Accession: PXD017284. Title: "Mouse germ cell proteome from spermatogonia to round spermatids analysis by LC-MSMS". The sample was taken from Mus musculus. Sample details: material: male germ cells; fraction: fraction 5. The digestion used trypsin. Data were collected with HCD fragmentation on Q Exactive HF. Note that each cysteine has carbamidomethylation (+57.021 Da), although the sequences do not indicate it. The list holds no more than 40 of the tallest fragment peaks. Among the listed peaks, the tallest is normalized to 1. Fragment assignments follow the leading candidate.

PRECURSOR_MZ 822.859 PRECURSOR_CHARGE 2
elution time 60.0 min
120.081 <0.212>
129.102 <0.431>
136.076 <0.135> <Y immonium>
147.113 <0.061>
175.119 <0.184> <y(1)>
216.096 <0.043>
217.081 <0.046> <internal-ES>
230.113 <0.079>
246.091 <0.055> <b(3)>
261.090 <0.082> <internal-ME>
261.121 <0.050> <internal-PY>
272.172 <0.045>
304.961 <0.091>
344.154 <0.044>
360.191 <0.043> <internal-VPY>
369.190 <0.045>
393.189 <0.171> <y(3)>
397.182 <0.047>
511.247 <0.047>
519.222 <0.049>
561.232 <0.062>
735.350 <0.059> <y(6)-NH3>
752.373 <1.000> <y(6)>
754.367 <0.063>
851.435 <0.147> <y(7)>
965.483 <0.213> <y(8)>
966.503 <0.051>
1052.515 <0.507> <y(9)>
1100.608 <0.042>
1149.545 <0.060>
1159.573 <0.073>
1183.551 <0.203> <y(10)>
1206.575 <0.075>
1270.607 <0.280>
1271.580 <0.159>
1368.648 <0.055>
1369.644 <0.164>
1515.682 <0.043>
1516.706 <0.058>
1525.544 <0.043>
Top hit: GGMESMSNVPYVMSR
Conf.: secure
Competing matches: none found
Calculated monoisotopic mass: 1643.7106 Da
Explained intensity: 54%
Backbone bonds with an ion: 8 of 14
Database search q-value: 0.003
Source protein: Acetyl-CoA acetyltransferase, mitochondrial (Acat1, Q8QZT1)
Location: 148-162
Taxon: Mus musculus
Observed mass: 1643.703 Da
Cleavage: one end was not made by the enzyme